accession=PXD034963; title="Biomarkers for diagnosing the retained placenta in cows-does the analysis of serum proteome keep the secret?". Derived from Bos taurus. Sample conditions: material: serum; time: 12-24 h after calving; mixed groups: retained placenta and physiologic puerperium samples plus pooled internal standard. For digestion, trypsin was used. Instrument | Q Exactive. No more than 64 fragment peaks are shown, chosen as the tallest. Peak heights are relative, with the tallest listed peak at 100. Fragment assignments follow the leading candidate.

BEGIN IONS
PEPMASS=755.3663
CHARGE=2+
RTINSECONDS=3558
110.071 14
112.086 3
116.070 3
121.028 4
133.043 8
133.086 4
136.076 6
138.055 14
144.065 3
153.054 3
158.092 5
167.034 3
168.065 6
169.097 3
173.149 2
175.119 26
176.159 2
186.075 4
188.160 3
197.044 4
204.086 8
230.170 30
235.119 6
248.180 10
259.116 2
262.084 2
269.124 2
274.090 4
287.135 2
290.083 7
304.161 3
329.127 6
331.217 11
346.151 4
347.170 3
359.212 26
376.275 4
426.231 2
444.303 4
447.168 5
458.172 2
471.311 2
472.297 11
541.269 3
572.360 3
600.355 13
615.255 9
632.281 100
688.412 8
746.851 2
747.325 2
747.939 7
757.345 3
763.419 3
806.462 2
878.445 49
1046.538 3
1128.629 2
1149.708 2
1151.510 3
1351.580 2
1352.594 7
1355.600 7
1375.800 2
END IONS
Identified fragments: 175.119: y1+ +R, 304.161: y2+ +E, 632.281: y5+ +PAC(+57.02), 1151.510: y9+, 359.212: b1+ +(+229.16)-E, 472.297: b2+ +L, 600.355: b3+ +Q, 763.419: b4+ +Y, 878.445: b5+ +D, 1046.538: b7+ +PA, 158.092: y1-NH3+, 287.135: y2-NH3+, 447.168: y3-NH3+, 615.255: y5-NH3+, 331.217: a1+, 444.303: a2+, 572.360: a3+, 746.851: p-NH3++, 169.097: int. PA, 262.084: int. C(+57.02)E-CO, 290.083: int. C(+57.02)E, 329.127: int. PAC(+57.02), 458.172: int. PAC(+57.02)E, 112.086: Imm-R-NH3, 133.043: Imm-C(cam), 136.076: Imm-Y, 230.170: tag ion
Peptide call: (+229.16)-ELQYDPAC(+57.02)ER [very high, 99%]
Elemental formula: C61[13C]4H101N16[15N]O22S; Theoretical neutral mass: 1508.7132 Da; Precursor mass error: +3.2 ppm; Explained intensity: 68%; Backbone bonds with an ion: 8 of 9